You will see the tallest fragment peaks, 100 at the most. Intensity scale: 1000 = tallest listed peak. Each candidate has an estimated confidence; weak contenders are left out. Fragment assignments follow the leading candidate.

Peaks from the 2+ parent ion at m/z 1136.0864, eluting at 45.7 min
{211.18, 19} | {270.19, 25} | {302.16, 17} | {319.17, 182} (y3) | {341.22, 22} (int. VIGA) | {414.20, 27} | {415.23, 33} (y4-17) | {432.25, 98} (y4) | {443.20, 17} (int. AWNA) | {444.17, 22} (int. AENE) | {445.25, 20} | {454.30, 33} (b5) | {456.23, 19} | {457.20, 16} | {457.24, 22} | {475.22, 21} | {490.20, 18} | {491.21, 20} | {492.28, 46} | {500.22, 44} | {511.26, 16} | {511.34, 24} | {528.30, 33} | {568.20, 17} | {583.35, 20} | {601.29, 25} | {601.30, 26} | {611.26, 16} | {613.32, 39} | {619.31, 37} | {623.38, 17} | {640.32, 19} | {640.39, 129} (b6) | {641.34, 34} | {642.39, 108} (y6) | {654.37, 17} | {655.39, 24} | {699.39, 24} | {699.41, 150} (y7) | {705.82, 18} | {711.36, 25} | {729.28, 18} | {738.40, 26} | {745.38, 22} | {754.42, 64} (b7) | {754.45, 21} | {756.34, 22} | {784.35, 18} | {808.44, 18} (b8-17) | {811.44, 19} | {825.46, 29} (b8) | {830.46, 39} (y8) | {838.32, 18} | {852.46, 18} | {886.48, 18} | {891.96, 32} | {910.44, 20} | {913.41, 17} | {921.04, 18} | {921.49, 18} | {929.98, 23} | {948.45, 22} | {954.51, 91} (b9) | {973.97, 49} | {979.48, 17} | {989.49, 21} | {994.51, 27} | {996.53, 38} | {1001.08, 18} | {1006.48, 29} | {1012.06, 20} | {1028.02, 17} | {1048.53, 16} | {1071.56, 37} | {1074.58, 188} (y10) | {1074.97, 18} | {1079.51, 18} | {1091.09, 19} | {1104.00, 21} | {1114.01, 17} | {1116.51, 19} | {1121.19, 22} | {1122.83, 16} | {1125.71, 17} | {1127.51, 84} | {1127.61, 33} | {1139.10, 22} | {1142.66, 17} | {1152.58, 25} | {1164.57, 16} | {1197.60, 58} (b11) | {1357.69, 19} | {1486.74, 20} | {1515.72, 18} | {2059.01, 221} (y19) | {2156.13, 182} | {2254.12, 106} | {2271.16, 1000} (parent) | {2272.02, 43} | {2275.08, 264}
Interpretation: LVIGAWNAENEPFMGPLISGR
Estimated confidence: 99%
Close rivals: -
Bonds covered: 12 of 20 | Source protein: N-succinylglutamate 5-semialdehyde dehydrogenase 2 (astD2, Q9A7W2) | Protein positions: 307-327 | Observed mass: 2270.158 Da

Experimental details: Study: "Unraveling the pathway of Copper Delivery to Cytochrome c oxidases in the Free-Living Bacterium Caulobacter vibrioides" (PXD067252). Sample: Caulobacter vibrioides NA1000. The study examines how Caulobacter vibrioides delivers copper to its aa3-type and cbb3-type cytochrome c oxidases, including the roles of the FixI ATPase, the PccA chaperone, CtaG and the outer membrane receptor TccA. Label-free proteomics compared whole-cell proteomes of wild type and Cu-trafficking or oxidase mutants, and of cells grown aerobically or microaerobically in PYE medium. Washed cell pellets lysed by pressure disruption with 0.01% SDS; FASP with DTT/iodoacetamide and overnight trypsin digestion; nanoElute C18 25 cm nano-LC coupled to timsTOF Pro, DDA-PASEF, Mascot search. Experimental condition: strain: NA1000; material: whole cells. The digest was prepared with trypsin. MS instrument: timsTOF Pro.